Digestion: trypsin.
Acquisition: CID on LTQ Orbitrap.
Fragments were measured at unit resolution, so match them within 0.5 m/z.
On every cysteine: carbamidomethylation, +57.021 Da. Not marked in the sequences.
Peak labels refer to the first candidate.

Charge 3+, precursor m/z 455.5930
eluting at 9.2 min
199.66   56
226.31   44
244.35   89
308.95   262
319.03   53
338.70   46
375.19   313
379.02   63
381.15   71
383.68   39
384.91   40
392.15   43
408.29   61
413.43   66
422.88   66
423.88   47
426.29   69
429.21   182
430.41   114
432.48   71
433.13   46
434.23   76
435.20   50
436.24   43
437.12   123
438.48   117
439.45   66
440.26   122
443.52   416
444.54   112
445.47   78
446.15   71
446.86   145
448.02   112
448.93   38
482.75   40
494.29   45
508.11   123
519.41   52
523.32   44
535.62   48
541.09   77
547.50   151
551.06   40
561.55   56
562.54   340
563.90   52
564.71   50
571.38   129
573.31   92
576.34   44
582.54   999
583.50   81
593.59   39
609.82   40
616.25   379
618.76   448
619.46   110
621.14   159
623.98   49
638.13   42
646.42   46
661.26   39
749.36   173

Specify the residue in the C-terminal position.
The residue is arginine (R).

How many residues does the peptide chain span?
12 residues long.

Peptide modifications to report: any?
No, none.

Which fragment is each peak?
308.95 (y6²⁺) | 319.03 (y3) | 375.19 (b6²⁺ or y10³⁺) | 379.02 (b3) | 429.21 (y8²⁺) | 508.11 (b4) | 562.54 (y10²⁺) | 616.25 (y6) | 618.76 (y11²⁺) | 621.14 (b5) | 749.36 (b6)

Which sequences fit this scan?
1. KLHELKPAEGSR: very strong

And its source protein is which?
Large ribosomal subunit protein uL15 (rplO, A0A2T5IP64), residues 2 to 13.